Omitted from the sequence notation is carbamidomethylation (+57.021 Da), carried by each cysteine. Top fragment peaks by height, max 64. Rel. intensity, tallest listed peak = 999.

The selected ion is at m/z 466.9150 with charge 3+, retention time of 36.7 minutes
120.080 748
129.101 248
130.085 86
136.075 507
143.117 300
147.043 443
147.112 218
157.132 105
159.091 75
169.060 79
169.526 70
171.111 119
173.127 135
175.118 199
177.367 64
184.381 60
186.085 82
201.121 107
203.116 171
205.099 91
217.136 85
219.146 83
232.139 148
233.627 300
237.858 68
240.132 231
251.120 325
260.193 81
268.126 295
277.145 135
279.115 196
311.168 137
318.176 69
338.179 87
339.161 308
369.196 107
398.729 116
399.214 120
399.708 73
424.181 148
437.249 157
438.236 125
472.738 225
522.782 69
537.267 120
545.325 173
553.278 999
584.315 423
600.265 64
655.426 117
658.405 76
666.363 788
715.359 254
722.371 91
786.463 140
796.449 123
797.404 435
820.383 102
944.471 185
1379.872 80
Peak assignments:
553.278,y5
666.363,y6
120.080,immonium F
797.404,y7
584.315,b6-18
251.120,int. FM-28
339.161,b4-17
233.627,y4^2+
143.117,int. VA-28
268.126,b3-17
715.359,b7-18
472.738,y8^2+
175.118,y1
279.115,int. FM
944.471,y8
437.249,b5-18
232.139,y2
173.127,int. LS-28
277.145,y5^2+
438.236,b5-17
171.111,int. VA
201.121,int. LS
369.196,y3
338.179,b4-18
186.085,b2
169.060,b2-17
318.176,int. AVF
What it could be:
#1 QGVAVFMLSPHGR (99%)
PTMs: none
Calculated mass: 1397.7238 Da
Matched intensity: 62%
Bonds covered: 9 of 12
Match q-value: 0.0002
Order not fixed by the main ion series: Q1-G2, V3-V5

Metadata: Protease: trypsin. Mass spectrometer: Orbitrap Exploris 480. Fragmentation method: HCD.